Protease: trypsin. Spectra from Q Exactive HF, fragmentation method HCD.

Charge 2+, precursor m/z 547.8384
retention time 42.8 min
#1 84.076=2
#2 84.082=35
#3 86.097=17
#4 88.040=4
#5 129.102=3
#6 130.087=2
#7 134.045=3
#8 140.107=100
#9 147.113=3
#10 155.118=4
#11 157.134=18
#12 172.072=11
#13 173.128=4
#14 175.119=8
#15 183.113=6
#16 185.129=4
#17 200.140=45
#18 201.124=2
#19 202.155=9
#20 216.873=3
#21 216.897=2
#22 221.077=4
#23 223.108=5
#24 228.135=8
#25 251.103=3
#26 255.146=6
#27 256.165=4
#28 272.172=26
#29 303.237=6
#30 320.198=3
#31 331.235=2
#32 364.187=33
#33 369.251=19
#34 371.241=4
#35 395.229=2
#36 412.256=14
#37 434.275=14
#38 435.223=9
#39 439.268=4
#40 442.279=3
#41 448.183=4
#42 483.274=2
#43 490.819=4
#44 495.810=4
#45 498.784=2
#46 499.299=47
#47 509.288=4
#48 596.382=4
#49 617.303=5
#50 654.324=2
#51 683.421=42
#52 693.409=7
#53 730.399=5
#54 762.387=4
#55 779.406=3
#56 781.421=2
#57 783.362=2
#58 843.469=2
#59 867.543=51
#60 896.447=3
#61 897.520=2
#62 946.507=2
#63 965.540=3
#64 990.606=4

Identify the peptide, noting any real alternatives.
NIK(prop)K(prop)GAVPR (confidence 0.90)

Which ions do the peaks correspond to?
86.097,imm(L/I)
175.119,y1
200.140,a2
228.135,b2
255.146,y2-NH3
272.172,y2
369.251,int(K(prop)K(prop))
371.241,y3
395.229,b3-NH3
412.256,b3
434.275,y7²⁺
442.279,y4
490.819,y8²⁺
499.299,y5
596.382,b4
683.421,y6
867.543,y7

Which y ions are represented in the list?
y1, y2, y3, y4, y5, y6, y7 and y8.

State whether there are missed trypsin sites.
No, none.

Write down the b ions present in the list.
b2, b3 and b4.

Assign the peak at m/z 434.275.
The ion observed at m/z 434.275 is y7²⁺. It represents the last 7 residues (KKGAVPR), charge 2+.